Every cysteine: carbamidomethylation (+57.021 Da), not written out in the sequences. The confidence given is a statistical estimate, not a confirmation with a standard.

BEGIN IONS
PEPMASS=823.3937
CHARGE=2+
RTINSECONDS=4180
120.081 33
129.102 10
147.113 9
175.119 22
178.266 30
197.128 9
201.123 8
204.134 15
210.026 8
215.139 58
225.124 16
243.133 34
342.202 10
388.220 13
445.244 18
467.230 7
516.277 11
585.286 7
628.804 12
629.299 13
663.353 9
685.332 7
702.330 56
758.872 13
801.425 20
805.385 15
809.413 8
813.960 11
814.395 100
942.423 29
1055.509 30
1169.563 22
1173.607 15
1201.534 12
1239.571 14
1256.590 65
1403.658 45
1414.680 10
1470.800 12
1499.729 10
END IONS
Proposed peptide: ELFSNLQEFAGPSGK, carrying a sodium ion in place of a proton (+21.982 Da) at an undetermined site (prob. 90%)
Measured neutral mass: 1644.773 Da
Fragment ions: 120.081 [Imm-F] | 129.102 [y1-H2O] | 147.113 [y1] | 204.134 [y2] | 215.139 [a2] | 225.124 [b2-H2O] | 243.133 [b2] | 388.220 [y4] | 445.244 [y5] | 516.277 [y6] | 585.286 [y11++] | 628.804 [y12++] | 663.353 [y7] | 702.330 [y13++] | 758.872 [y14++] | 814.395 [p-H2O++] | 942.423 [y9] | 1055.509 [y10] | 1169.563 [y11] | 1201.534 [b10] | 1239.571 [y12-NH3] | 1256.590 [y12] | 1403.658 [y13] | 1499.729 [y14-NH3]

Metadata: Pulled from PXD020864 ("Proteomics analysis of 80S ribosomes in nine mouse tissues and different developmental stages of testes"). The biological source of the sample is Mus musculus. The sample: material: kidney; time: adult; extract: 80S ribosome (monosome) proteins. The protease here was trypsin. MS instrument: Orbitrap Fusion Lumos | fragmentation: HCD.